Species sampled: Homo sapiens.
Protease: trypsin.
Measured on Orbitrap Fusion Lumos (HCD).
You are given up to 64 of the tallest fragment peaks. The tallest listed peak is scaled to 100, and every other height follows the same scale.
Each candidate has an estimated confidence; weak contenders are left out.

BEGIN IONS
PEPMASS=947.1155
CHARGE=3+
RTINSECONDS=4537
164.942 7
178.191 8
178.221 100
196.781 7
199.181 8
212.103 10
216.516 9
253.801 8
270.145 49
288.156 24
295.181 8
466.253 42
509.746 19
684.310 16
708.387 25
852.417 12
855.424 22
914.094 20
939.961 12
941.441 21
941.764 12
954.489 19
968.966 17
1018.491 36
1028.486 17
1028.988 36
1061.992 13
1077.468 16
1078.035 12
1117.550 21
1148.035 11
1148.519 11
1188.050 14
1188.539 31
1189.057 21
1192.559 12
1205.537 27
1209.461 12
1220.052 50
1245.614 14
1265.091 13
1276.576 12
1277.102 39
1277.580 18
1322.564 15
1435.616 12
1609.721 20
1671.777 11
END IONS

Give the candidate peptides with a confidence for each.
- SSLLGSGDWHQYYDIVYM(ox)K(gg)PHGR: very strong

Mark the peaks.
1220.05 -> y19^2 | 270.15 -> b3-H2O | 466.25 -> y4 | 1018.49 -> y7 | 708.39 -> y5 | 288.16 -> b3 | 855.42 -> y6 | 1117.55 -> y8 | 941.44 -> precursor-NH3^3 | 1609.72 -> b14 | 954.49 -> y7-CH4SO | 509.75 -> y7^2 | 968.97 -> y14^2 | 1188.05 -> y19-CH4SO^2 | 1061.99 -> y15^2 | 1276.58 -> y20^2 | 1671.78 -> y12 | 1148.04 -> y17^2

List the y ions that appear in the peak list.
y4, y5, y6, y7, y8, y12, y14, y15, y17, y19 and y20.

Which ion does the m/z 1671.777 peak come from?
That's y12 at m/z 1671.777, in other words the last 12 residues (YYDIVYMKPHGR), charge 1+.

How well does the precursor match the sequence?
Calculated m/z 947.1134 implies an error of +2.2 ppm.